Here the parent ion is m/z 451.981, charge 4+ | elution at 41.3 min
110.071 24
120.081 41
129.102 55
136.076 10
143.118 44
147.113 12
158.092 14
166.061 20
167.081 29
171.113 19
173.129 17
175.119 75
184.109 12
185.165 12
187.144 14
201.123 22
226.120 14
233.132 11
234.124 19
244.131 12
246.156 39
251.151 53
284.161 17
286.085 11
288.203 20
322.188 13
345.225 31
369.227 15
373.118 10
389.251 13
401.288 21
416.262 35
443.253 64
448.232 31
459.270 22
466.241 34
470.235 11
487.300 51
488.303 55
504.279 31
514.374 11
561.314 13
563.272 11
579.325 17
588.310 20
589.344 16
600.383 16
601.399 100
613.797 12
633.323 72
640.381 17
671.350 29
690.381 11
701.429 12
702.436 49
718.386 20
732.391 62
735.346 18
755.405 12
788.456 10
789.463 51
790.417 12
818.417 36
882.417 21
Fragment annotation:
175.119: y1
246.156: y2
345.225: y3
459.270: y4
588.310: y5
735.346: y6
882.417: y7
563.272: y9(2+)
613.797: y10(2+)
251.151: b2
322.188: b3
466.241: b5
579.325: b6
158.092: y1-NH3
671.350: y6-CH4SO
818.417: y7-CH4SO
448.232: b5-H2O
561.314: b6-H2O
110.071: immonium H
120.081: immonium F
Peptide matches:
1) IHAGSLTDKFM(ox)ENVAR - 99%
Species: Toxoplasma gondii
Residues whose order the peaks leave open: I1-H2, G4-S5, D8-K9

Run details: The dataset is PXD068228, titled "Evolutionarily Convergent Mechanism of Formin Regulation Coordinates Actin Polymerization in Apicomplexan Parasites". Source organism: Toxoplasma gondii ME49. Conditions of this sample: strain: ME49; extract: in-gel tryptic digest. Protein cleavage by trypsin. Data acquired on Orbitrap Eclipse.